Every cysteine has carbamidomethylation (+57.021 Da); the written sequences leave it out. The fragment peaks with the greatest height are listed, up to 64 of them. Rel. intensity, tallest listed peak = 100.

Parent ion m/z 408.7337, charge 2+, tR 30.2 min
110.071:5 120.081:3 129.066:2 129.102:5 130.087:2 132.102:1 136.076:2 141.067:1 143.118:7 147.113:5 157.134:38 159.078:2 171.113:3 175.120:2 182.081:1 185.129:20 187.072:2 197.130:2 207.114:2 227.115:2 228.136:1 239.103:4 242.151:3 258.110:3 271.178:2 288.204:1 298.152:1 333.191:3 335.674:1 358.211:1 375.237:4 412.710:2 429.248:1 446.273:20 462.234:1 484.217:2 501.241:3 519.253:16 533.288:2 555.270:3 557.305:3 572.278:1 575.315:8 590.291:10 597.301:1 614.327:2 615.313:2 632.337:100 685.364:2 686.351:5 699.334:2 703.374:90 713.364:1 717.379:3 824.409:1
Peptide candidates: {"IAGEASRL": "99%"}
Mods: none
Chemical formula: C34H61N11O12
Theoretical neutral mass: 815.4501 Da
Matched intensity: 76%
Measured neutral mass: 815.453 Da
Peptide ends: one end was not made by the enzyme
Peak assignments:
129.066 int. AG
132.102 y1
141.067 int. AS-H2O
157.134 a2
159.078 int. AS
185.129 b2
187.072 int. GE
242.151 b3
258.110 int. AGE
271.178 y2-NH3
288.204 y2
358.211 y3-NH3
375.237 y3
429.248 y4-NH3
446.273 y4
557.305 y5-H2O
575.315 y5
614.327 y6-H2O
615.313 y6-NH3
632.337 y6
685.364 b7
686.351 y7-NH3
703.374 y7

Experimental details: Biological source: Danio rerio. Zebrafish carrying CRISPR knockout alleles of naa80, the actin N-terminal acetyltransferase, were used to test whether Naa80 acetylates actins in vivo. Skeletal muscle, heart and gut from wild-type, heterozygous and homozygous (two allele) adult fish were analysed by shotgun proteomics to read actin N-terminal acetylation status. Sample details: material: gut; genotype: wild type. The protein sample was treated with trypsin for digestion. The instrument in this experiment was Orbitrap Exploris 480; ions were fragmented by HCD.